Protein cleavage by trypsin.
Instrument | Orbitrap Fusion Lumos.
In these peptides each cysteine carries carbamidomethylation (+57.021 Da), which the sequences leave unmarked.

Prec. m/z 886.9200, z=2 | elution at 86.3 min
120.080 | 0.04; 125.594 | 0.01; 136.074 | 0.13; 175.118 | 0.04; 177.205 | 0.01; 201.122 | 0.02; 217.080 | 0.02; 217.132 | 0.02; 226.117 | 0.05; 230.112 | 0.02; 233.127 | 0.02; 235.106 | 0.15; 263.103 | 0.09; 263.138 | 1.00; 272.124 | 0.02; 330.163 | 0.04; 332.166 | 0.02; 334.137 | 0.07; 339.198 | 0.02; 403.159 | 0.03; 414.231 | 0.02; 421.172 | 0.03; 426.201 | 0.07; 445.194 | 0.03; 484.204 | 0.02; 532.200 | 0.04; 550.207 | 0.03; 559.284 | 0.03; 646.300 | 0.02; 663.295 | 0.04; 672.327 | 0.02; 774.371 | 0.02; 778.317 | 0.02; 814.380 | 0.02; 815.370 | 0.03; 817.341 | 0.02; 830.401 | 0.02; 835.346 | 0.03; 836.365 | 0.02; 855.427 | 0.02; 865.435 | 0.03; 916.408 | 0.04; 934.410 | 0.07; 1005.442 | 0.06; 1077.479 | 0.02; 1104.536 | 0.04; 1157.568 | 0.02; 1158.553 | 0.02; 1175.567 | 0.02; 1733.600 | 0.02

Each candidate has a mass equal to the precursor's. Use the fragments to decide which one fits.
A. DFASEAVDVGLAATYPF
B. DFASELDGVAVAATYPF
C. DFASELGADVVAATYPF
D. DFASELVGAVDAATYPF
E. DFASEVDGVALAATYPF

(B)
Compare the matched b and y ions: 10 for A, 13 for B, 10 for C, 9 for D and 8 for E.

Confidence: 0.99
Assignments:
imm F: 120.080
imm Y: 136.074
SE internal: 217.080
a2: 235.106
b2: 263.103
y2: 263.138
DGV internal: 272.124
SEL internal: 330.163
b3: 334.137
b4-H2O: 403.159
b4: 421.172
y3: 426.201
SELD internal: 445.194
b5-H2O: 532.200
b5: 550.207
b6: 663.295
b7: 778.317
b8-H2O: 817.341
b8: 835.346
b9-H2O: 916.408
b9: 934.410
b10: 1005.442
b11: 1104.536
b12-H2O: 1157.568
b12: 1175.567